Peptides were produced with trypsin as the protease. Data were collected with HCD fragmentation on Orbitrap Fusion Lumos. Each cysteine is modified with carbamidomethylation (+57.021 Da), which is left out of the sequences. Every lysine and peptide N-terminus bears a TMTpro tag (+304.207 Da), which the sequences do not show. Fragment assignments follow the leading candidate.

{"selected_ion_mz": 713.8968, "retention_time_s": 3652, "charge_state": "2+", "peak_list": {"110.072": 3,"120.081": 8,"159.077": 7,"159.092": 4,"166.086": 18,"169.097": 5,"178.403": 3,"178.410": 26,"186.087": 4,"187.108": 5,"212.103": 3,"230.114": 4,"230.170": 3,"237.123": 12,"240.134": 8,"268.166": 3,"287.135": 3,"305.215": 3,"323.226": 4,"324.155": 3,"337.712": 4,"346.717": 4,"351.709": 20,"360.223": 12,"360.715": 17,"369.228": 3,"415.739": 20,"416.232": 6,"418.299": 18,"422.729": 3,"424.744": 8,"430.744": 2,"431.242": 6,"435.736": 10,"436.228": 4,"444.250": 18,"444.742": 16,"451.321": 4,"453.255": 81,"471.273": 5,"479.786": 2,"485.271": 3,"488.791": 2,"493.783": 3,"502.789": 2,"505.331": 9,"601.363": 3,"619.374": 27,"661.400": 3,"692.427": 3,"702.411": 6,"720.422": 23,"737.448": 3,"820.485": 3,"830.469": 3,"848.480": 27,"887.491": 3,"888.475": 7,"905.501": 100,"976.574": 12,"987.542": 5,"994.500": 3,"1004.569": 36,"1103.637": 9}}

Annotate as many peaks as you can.
166.086 → y1
237.123 → y2
324.155 → y3
418.299 → b1
505.331 → b2
619.374 → b3
720.422 → b4
848.480 → b5
905.501 → b6
1004.569 → b7
1103.637 → b8
601.363 → b3-H2O
702.411 → b4-H2O
830.469 → b5-H2O
887.491 → b6-H2O
888.475 → b6-NH3
987.542 → b7-NH3
692.427 → a4
820.485 → a5
976.574 → a7
159.077 → internal-SA
169.097 → internal-VS-H2O
186.087 → internal-QG
187.108 → internal-VS
212.103 → internal-TQ-H2O
230.114 → internal-TQ
287.135 → internal-TQG
120.081 → F immonium
305.215 → intact tag

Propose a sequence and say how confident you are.
LSNTQGVVSAF
Match probability: 99%